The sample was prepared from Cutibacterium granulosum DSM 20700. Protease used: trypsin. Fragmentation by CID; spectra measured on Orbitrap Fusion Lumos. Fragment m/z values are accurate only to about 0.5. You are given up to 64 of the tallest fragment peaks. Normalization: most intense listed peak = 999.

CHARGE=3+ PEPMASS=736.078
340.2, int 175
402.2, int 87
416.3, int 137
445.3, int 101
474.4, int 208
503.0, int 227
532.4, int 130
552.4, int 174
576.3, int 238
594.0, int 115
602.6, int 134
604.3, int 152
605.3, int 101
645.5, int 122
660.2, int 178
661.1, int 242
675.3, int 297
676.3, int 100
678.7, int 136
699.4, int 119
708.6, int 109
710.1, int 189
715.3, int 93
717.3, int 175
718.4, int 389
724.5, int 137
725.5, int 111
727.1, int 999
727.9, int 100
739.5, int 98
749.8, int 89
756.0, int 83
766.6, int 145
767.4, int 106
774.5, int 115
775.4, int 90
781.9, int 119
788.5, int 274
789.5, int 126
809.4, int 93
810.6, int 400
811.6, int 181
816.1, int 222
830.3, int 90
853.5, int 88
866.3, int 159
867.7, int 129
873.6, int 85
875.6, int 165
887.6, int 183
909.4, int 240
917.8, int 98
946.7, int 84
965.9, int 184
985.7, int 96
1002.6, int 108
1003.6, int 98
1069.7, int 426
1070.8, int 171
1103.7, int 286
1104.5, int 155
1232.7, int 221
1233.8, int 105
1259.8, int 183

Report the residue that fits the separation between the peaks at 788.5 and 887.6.
It works out to 99.1, which fits valine (V) (residue mass 99.1).

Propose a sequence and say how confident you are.
RIVSALVAHGVTDVIVC(cam)PGSR
P(correct): 99%

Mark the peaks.
810.6 -> b8; 675.3 -> y6; 1103.7 -> y10 or b11; 788.5 -> y7; 576.3 -> y5; 503.0 -> b10++; 816.1 -> b16++; 710.1 -> b14++; 887.6 -> y8; 1259.8 -> y12; 811.6 -> b8 M+1; 552.4 -> y10++ or b11++; 766.6 -> b15++; 416.3 -> y4; 789.5 -> y7 M+1; 1002.6 -> y9; 676.3 -> y6 M+1; 739.5 -> b7